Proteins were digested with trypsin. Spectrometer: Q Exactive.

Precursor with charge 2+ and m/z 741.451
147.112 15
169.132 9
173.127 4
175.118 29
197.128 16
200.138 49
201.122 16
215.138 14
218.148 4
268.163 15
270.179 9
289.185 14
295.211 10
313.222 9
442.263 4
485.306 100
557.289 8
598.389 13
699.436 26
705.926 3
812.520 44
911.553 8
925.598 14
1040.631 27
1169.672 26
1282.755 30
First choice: AKLEDILTIPVAAK - 99%
Modified residues: none
Formula: C68H120N16O20
Backbone bonds with an ion: 12 of 13
Annotation: y1 at 147.112, y2 at 218.148, y3 at 289.185, y5 at 485.306, y6 at 598.389, y7 at 699.436, y8 at 812.520, y9 at 925.598, y10 at 1040.631, y11 at 1169.672, y12 at 1282.755, y13++ at 705.926, b2 at 200.138, b3 at 313.222, b4 at 442.263, b5 at 557.289, y2-NH3 at 201.122, b3-H2O at 295.211, internal PV-CO at 169.132, internal PV at 197.128, internal LT at 215.138, internal PVA at 268.163